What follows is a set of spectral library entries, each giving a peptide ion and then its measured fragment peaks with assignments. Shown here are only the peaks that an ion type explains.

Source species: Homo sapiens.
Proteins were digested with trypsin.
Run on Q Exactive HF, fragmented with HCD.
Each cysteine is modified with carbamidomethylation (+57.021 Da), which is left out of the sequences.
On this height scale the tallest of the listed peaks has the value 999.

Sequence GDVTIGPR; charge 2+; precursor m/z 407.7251
[
173.056;58 b2
175.119;311 y1
201.124;57 internal VT
255.144;55 y2-NH3
272.122;51 b3
312.166;241 y3-NH3
329.193;662 y3
355.160;61 b4-H2O
373.169;59 b4
425.256;53 y4-NH3
442.278;612 y4
543.326;999 y5
642.396;94 y6
]
Match probability: 0.99

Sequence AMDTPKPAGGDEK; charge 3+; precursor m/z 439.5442
[
129.102;999 y1-H2O
130.087;187 y1-NH3
147.113;188 y1
175.090;530 a2
203.086;91 b2
258.144;226 y2-H2O
276.156;213 y2
398.167;170 internal PAGGD
449.737;34 y9++
505.226;158 y5
576.265;82 y6
655.307;39 y7-H2O
673.316;873 y7
801.411;38 y8
898.459;101 y9
]
Match probability: 0.99